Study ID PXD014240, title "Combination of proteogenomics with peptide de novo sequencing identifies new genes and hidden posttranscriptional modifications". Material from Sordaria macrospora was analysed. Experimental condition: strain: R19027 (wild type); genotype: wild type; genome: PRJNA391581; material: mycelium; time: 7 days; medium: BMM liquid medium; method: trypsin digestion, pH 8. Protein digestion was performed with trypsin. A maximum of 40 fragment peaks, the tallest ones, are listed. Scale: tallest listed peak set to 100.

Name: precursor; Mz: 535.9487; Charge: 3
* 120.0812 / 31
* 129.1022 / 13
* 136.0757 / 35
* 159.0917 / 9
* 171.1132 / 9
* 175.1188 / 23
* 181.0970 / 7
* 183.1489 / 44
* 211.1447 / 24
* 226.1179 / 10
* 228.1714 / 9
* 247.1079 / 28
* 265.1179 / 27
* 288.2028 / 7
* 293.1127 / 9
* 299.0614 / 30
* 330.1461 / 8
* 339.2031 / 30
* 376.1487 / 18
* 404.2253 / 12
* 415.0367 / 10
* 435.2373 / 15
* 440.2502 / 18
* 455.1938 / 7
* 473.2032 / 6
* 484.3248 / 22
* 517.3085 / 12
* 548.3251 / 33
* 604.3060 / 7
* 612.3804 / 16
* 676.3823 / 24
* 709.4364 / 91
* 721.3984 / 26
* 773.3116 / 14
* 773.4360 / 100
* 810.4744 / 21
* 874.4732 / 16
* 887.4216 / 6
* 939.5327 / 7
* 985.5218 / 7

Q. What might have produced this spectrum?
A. EYTPLQTPQLM[Oxidation]LR - 99%

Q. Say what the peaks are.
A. 136.0757 (immonium Y), 175.1188 (y1), 265.1179 (a2), 288.2028 (y2), 293.1127 (b2), 339.2031 (internal-PLQ), 376.1487 (b3-H2O), 435.2373 (y3), 440.2502 (internal-TPLQ), 473.2032 (b4-H2O), 484.3248 (y4-CH4SO), 548.3251 (y4), 604.3060 (b5), 612.3804 (y5-CH4SO), 676.3823 (y5), 709.4364 (y6-CH4SO), 773.4360 (y6), 874.4732 (y7), 985.5218 (y8-NH3)